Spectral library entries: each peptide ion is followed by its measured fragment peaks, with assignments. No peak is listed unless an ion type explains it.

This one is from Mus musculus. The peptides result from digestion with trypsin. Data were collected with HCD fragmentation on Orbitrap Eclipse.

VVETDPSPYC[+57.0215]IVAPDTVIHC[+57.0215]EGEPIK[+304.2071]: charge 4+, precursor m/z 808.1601
1386.737; 8 "y9",
1273.654; 30 "y8",
1148.493; 13 "b10",
1136.595; 27 "y7",
988.463; 13 "b9",
985.525; 13 "y15++ iso1",
985.024; 8 "y15++",
976.564; 15 "y6",
935.991; 23 "y14++ iso1",
935.490; 14 "y14++",
900.473; 50 "y13++ iso1",
899.971; 39 "y13++",
847.522; 23 "y5",
793.931; 7 "y11++",
728.347; 23 "b7",
718.324; 9 "internal-PSPYC[+57.0215]I",
710.337; 13 "b7-H2O",
693.873; 9 "y9++",
663.348; 14 "internal-PDTVIH",
661.458; 100 "y3",
637.331; 23 "y8++",
633.307; 7 "internal-PYC[+57.0215]IV",
605.240; 10 "internal-PSPYC[+57.0215]",
564.405; 21 "y2",
544.262; 21 "b5",
534.239; 11 "internal-PYC[+57.0215]I",
526.288; 9 "internal-PDTVI",
526.251; 7 "b5-H2O",
451.321; 91 "y1",
445.209; 8 "internal-PSPY",
421.155; 27 "internal-PYC[+57.0215]",
413.204; 25 "internal-PDTV",
346.125; 9 "internal-ETD",
331.233; 19 "y3++",
328.187; 14 "b3",
314.135; 20 "internal-TDP",
298.097; 11 "internal-HC[+57.0215]",
296.125; 13 "internal-TDP-H2O",
261.124; 13 "internal-PY",
251.151; 7 "internal-IH",
233.129; 15 "internal-PY-CO",
213.087; 15 "internal-DP",
199.144; 33 "b2",
185.092; 10 "internal-PS",
171.149; 45 "a2",
136.076; 7 "Y immonium",
110.072; 9 "H immonium"
Confidence in the match: 99%

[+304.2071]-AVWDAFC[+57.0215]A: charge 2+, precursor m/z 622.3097
994.532; 15 "b6",
966.536; 12 "a6",
847.464; 72 "b5",
819.468; 5 "a5",
776.427; 100 "b4",
661.400; 11 "b3",
633.406; 3 "a3",
475.320; 52 "b2",
447.326; 6 "a2",
401.182; 2 "internal-VWD",
397.154; 2 "y3",
376.252; 34 "b1",
348.257; 3 "a1",
308.107; 4 "internal-FC[+57.0215]",
305.215; 4 "tag ion",
302.114; 8 "internal-WD",
250.086; 42 "y2",
232.075; 12 "y2-H2O",
159.092; 5 "W immonium",
120.081; 44 "F immonium"
Confidence in the match: 99%

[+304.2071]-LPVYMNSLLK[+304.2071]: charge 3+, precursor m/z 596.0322
908.524; 16 "b5",
777.483; 78 "b4",
677.490; 8 "y3",
614.420; 100 "b3",
586.427; 14 "a3",
564.404; 60 "y2",
451.320; 60 "y1",
418.299; 84 "b1",
390.304; 24 "a1",
305.215; 19 "tag ion",
136.076; 42 "Y immonium"
Confidence in the match: 99%

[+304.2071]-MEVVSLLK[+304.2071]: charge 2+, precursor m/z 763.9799
1076.635; 18 "b7",
963.553; 17 "b6",
962.658; 6 "y6",
945.540; 22 "b6-H2O",
935.553; 4 "a6",
863.589; 26 "y5",
850.467; 37 "b5",
832.458; 15 "b5-H2O",
677.488; 19 "y3",
664.367; 79 "b3",
636.371; 15 "a3",
565.298; 77 "b2",
564.404; 45 "y2",
537.302; 17 "a2",
451.320; 100 "y1",
436.255; 44 "b1",
408.260; 16 "a1",
305.214; 34 "tag ion"
Confidence in the match: 99%